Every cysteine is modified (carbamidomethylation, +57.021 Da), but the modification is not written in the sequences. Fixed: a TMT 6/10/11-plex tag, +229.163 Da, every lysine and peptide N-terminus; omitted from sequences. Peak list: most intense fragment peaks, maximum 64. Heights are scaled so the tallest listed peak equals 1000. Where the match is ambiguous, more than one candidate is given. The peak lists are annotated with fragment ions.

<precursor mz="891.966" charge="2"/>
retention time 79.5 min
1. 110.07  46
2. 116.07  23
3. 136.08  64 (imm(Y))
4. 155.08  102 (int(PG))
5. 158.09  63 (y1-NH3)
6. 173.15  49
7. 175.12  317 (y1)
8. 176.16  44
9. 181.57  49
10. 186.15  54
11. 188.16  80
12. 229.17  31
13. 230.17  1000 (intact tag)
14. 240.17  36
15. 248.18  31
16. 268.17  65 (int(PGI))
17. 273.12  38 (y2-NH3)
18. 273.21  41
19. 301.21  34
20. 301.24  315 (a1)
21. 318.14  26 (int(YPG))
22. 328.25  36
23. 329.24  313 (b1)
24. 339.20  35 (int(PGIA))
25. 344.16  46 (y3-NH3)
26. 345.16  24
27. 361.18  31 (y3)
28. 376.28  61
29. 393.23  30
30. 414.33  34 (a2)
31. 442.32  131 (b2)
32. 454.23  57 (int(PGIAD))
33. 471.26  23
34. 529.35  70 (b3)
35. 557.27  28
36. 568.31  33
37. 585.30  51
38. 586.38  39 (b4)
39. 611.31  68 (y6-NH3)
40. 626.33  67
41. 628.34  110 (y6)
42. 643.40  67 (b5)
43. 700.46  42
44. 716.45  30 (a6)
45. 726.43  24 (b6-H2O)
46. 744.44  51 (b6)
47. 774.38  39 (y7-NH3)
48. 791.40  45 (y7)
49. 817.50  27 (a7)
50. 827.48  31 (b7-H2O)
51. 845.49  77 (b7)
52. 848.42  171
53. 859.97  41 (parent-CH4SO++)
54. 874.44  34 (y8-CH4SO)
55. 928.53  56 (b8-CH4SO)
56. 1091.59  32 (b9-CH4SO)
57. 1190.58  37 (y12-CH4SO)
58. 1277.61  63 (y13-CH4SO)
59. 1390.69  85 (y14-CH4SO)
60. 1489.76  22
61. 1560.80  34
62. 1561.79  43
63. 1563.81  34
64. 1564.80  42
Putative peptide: VLSGGTTM[Oxidation]YPGIADR
How sure: possible
Next best: VLSGGTTM[Oxidation]YPGLADR [possible]
Measured neutral mass: 1781.917 Da

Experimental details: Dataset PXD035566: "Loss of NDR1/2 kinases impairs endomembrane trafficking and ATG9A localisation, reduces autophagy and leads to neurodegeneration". Taxon: Mus musculus. Sample conditions: strain: C57BL/6J background; material: hippocampus; time: postnatal day 20; extract: total proteome (phospho-enrichment flow-through), high-pH reversed-phase fraction; tmt mix: 5 control and 5 Ndr1/2 double knockout hippocampi; fraction: high-pH fraction 4. Digested with trypsin. MS instrument: Orbitrap Eclipse | fragmentation: HCD.